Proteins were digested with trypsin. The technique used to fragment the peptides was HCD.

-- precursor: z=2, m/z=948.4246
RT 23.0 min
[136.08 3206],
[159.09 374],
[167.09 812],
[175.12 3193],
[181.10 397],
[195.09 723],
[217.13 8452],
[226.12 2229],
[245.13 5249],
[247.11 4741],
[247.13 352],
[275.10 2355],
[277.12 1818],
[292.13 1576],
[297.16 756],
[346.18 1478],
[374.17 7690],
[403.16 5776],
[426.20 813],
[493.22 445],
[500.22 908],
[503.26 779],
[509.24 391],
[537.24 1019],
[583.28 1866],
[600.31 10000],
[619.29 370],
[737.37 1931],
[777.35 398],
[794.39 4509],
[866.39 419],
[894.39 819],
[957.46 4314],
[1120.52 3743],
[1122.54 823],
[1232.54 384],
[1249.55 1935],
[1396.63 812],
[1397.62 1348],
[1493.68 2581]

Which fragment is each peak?
175.12 y(1) +R
503.26 y(4) +QAE
600.31 y(5) +P
737.37 y(6) +H
794.39 y(7) +G
957.46 y(8) +Y
1120.52 y(9) +Y
1249.55 y(10) +E
1396.63 y(11) +F
1493.68 y(12) +P
275.10 b(2) +(-17.03)-QY
403.16 b(3) +Q
500.22 b(4) +P
583.28 y(5)-NH3
1232.54 y(10)-NH3
247.11 a(2)
167.09 int(GH-CO)
195.09 int(GH)
217.13 int(PF-CO)
226.12 int(QP)
245.13 int(PF)
277.12 int(FE)
292.13 int(YQ)
297.16 int(PQA)
374.17 int(PFE)
426.20 int(PQAE)
537.24 int(PFEY)
136.08 Y immonium

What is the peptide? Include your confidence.
(-17.03)-QYQPFEYYGHPQAER 99%

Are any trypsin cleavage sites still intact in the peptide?
There are none.

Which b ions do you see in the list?
b2, b3 and b4.